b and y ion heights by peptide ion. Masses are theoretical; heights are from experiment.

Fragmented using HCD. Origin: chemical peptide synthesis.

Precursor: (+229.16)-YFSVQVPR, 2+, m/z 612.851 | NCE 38
175.119|420 <y_1>
272.172|693 <y_2>
371.240|114 <y_3>
393.234|556 <b_1>
499.299|114 <y_4>
540.302|284 <b_2>
598.367|114 <y_5>
627.334|647 <b_3>
685.399|250 <y_6>
726.402|647 <b_4>
832.468|488 <y_7>
854.461|999 <b_5>
953.529|238 <b_6>

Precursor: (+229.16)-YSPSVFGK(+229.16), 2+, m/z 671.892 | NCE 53
376.276|280 <y_1>
393.234|999 <b_1>
433.297|340 <y_2>
480.266|410 <b_2>
577.318|30 <b_3>
580.366|200 <y_3>
664.350|140 <b_4>
679.434|20 <y_4>
763.419|10 <b_5>
766.466|20 <y_5>
863.519|20 <y_6>

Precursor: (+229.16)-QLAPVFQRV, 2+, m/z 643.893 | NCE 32
118.086|10 <y_1>
274.187|80 <y_2>
358.229|979 <b_1>
402.246|60 <y_3>
471.313|549 <b_2>
542.350|999 <b_3>
549.314|60 <y_4>
585.353|589 <b_8²⁺>
648.383|10 <y_5>
738.471|500 <b_5>
745.436|490 <y_6>
816.473|320 <y_7>
885.540|190 <b_6>
929.557|360 <y_8>
1013.598|80 <b_7>

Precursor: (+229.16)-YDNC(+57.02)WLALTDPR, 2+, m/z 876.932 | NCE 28
175.119|30 <y_1>
272.172|999 <y_2>
393.234|10 <b_1>
508.260|30 <b_2>
782.334|10 <b_4>
968.413|10 <b_5>
1081.497|10 <b_6>
1152.535|10 <b_7>
1481.693|100 <b_10>

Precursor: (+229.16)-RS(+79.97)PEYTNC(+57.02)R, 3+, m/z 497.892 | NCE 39
175.119|559 <y_1>
193.639|839 <b_1²⁺>
277.138|999 <b_2²⁺>
335.150|200 <y_2>
386.271|70 <b_1>
390.186|160 <b_4²⁺>
449.193|340 <y_3>
470.203|80 <y_7²⁺>
471.718|80 <b_5²⁺>
550.240|739 <y_4>
713.304|909 <y_5>
842.346|220 <y_6>
939.399|859 <y_7>

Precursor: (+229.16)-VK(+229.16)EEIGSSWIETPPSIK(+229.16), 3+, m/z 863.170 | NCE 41
329.239|140 <b_1>
337.226|290 <y_4²⁺>
343.752|50 <b_2²⁺>
376.276|909 <y_1>
385.752|340 <y_5²⁺>
408.273|170 <b_3²⁺>
472.794|599 <b_4²⁺>
489.360|390 <y_2>
529.337|220 <b_5²⁺>
557.339|40 <y_8²⁺>
557.847|390 <b_6²⁺>
576.392|579 <y_3>
601.363|629 <b_7²⁺>
644.879|749 <b_8²⁺>
673.445|999 <y_4>
686.497|100 <b_2>
737.411|30 <y_11²⁺>
737.919|180 <b_9²⁺>
770.497|799 <y_5>
794.461|50 <b_10²⁺>
815.539|110 <b_3>
858.982|30 <b_11²⁺>
871.545|80 <y_6>
944.582|200 <b_4>
1000.588|40 <y_7>
1057.666|70 <b_5>
1113.672|30 <y_8>
1114.687|80 <b_6>
1201.719|70 <b_7>
1288.751|120 <b_8>
1474.831|30 <b_9>

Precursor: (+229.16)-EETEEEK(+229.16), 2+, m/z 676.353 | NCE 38
359.213|809 <b_1>
376.276|999 <y_1>
488.255|599 <b_2>
505.318|559 <y_2>
589.303|330 <b_3>
634.361|559 <y_3>
718.346|440 <b_4>
763.404|280 <y_4>
847.388|539 <b_5>
864.451|659 <y_5>
976.431|519 <b_6>
993.494|480 <y_6>

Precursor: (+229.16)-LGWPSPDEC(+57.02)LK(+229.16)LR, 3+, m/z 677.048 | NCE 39
175.119|430 <y_1>
288.203|60 <y_2>
323.234|30 <y_3²⁺>
343.254|420 <b_1>
379.776|50 <y_4²⁺>
400.276|589 <b_2>
459.791|210 <y_5²⁺>
524.313|999 <y_6²⁺>
586.355|859 <b_3>
630.353|380 <y_8²⁺>
645.461|40 <y_3>
673.869|90 <y_9²⁺>
722.395|869 <y_10²⁺>
770.440|270 <b_5>
815.435|70 <y_11²⁺>
843.945|140 <y_12²⁺>
871.471|70 <b_11²⁺>
918.576|70 <y_5>
928.013|80 <b_12²⁺>
982.520|200 <b_7>
1047.618|90 <y_6>
1111.562|60 <b_8>
1259.698|120 <y_8>
1346.730|50 <y_9>
1443.783|170 <y_10>

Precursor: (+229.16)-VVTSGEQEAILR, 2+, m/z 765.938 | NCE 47
175.119|999 <y_1>
288.203|320 <y_2>
329.239|889 <b_1>
401.287|70 <y_3>
428.307|400 <b_2>
472.324|320 <y_4>
529.355|250 <b_3>
601.367|50 <y_5>
616.387|180 <b_4>
673.408|270 <b_5>
729.425|120 <y_6>
802.451|320 <b_6>
858.468|10 <y_7>
915.489|40 <y_8>
930.509|120 <b_7>
1002.521|70 <y_9>
1059.552|110 <b_8>
1103.569|60 <y_10>
1130.589|30 <b_9>
1202.638|60 <y_11>

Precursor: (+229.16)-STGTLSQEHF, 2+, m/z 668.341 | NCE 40
166.086|50 <y_1>
303.145|839 <y_2>
317.202|190 <b_1>
418.250|150 <b_2>
475.271|170 <b_3>
576.319|999 <b_4>
585.801|40 <b_9²⁺>
647.278|50 <y_5>
689.403|709 <b_5>
776.435|500 <b_6>
904.494|410 <b_7>
1033.536|430 <b_8>

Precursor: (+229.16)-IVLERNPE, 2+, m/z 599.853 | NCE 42
148.060|20 <y_1>
245.113|999 <y_2>
343.254|689 <b_1>
359.156|70 <y_3>
420.779|609 <b_5²⁺>
442.323|719 <b_2>
477.800|210 <b_6²⁺>
515.257|280 <y_4>
526.327|60 <b_7²⁺>
555.407|500 <b_3>
644.300|70 <y_5>
684.449|410 <b_4>
757.384|120 <y_6>
840.550|80 <b_5>
856.452|380 <y_7>

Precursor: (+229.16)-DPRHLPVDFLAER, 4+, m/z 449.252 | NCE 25
175.119|100 <y_1>
188.103|10 <y_3²⁺>
244.645|40 <y_4²⁺>
304.162|90 <y_2>
315.854|20 <b_6³⁺>
318.179|30 <y_5²⁺>
345.197|999 <b_1>
368.209|30 <b_4²⁺>
375.199|679 <y_3>
387.219|50 <b_8³⁺>
424.751|180 <b_5²⁺>
436.242|20 <b_9³⁺>
442.250|20 <b_2>
473.277|10 <b_6²⁺>
473.753|80 <y_8²⁺>
483.937|170 <y_12³⁺>
488.283|340 <y_4>
522.811|70 <b_7²⁺>
580.325|859 <b_8²⁺>
635.351|180 <y_5>
653.859|509 <b_9²⁺>
710.401|30 <b_10²⁺>
750.378|260 <y_6>
849.446|30 <y_7>
946.499|20 <y_8>

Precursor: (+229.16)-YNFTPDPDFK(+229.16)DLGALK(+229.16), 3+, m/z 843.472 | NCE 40
376.276|879 <y_1>
393.234|719 <b_1>
489.360|370 <y_2>
507.276|999 <b_2>
560.397|190 <y_3>
601.897|80 <y_7²⁺>
617.418|490 <y_4>
654.345|719 <b_3>
675.431|500 <y_8²⁺>
730.502|579 <y_5>
732.945|40 <y_9²⁺>
755.393|599 <b_4>
781.471|490 <y_10²⁺>
842.443|20 <b_10²⁺>
845.529|250 <y_6>
852.445|20 <b_5>
887.511|40 <y_12²⁺>
899.956|40 <b_11²⁺>
938.035|20 <y_13²⁺>
956.498|20 <b_12²⁺>
967.472|669 <b_6>
1179.552|110 <b_8>
1349.856|30 <y_8>
1561.935|40 <y_10>